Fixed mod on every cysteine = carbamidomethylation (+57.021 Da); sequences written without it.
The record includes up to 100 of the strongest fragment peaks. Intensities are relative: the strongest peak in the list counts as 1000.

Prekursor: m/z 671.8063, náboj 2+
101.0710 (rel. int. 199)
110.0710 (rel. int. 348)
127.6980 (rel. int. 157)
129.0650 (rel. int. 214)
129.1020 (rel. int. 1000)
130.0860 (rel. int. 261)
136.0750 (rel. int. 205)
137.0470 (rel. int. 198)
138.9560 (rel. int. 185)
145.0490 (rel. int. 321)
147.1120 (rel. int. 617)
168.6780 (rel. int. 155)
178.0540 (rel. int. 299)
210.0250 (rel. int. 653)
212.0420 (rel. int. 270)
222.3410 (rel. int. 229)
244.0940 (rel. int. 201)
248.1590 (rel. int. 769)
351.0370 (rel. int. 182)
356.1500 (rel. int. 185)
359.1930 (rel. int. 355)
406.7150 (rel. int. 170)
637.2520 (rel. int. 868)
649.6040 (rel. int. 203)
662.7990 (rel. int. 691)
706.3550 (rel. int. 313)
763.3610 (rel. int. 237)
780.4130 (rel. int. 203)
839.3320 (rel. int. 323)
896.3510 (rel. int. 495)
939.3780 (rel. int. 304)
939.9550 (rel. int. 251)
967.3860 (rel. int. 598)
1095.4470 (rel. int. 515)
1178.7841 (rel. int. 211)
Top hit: SRDYDAMGAQTK
Confidence in the match: 99%
Calculated mass: 1341.5983 Da
Mass error: -0.2 ppm
Intensity explained: 60%
Backbone bonds with an ion: 6 of 11
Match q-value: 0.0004
Neutral mass: 1341.598 Da
Residues whose order the peaks leave open: S1-D5, A6-M7
Fragment annotation: [(129.1020, "y1-H2O+"), (637.2520, "b5+"), (248.1590, "y2+"), (662.7990, "precursor-H2O++"), (147.1120, "y1+"), (967.3860, "b9+"), (1095.4470, "b10+"), (896.3510, "b8+"), (359.1930, "y3-NH3+"), (839.3320, "b7+"), (706.3550, "y7+"), (130.0860, "y1-NH3+"), (129.0650, "int(GA)"), (136.0750, "Imm-Y"), (101.0710, "Imm-Q")]

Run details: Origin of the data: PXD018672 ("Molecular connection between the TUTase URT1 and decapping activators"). Species: Arabidopsis thaliana. Enzyme used for proteolysis: trypsin.